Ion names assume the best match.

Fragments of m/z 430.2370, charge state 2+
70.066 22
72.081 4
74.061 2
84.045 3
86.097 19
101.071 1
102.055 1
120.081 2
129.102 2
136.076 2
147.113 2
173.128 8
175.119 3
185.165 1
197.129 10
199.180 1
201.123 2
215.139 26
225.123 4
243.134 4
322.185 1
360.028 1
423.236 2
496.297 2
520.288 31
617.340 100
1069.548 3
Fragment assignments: {"y1": 175.119, "y2": 322.185, "y3": 423.236, "y4": 520.288, "y5": 617.340, "b2": 243.134, "b2-H2O": 225.123, "a1": 102.055, "a2": 215.139, "P immonium": 70.066, "T immonium": 74.061, "E-H2O immonium": 84.045, "L/I immonium": 86.097, "F immonium": 120.081}
ID: ELPPTFR - 99%
Calculated mass: 858.4600 Da; Error: -0.6 ppm; Share of listed intensity explained: 84%; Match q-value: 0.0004; Precursor neutral mass: 858.459 Da; Residues whose order the peaks leave open: E1-L2

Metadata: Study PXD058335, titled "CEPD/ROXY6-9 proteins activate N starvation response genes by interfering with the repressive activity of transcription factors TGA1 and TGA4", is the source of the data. The sample originates from Arabidopsis thaliana. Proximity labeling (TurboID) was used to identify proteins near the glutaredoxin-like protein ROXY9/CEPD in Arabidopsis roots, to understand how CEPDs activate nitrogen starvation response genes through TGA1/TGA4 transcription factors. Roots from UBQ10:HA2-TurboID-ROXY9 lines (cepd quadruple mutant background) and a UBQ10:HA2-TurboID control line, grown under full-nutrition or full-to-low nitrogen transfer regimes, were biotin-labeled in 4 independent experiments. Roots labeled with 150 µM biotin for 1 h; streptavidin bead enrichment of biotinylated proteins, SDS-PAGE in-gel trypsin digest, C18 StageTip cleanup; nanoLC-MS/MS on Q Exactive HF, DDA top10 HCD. Recorded for this sample: strain: Col-0; material: root; treatment: biotin 150 µM, 1 h; extract: streptavidin pull-down of biotinylated proteins. The enzyme used for digestion was trypsin. Measured on Q Exactive HF. Note that fragments of known charge are reported as if singly charged.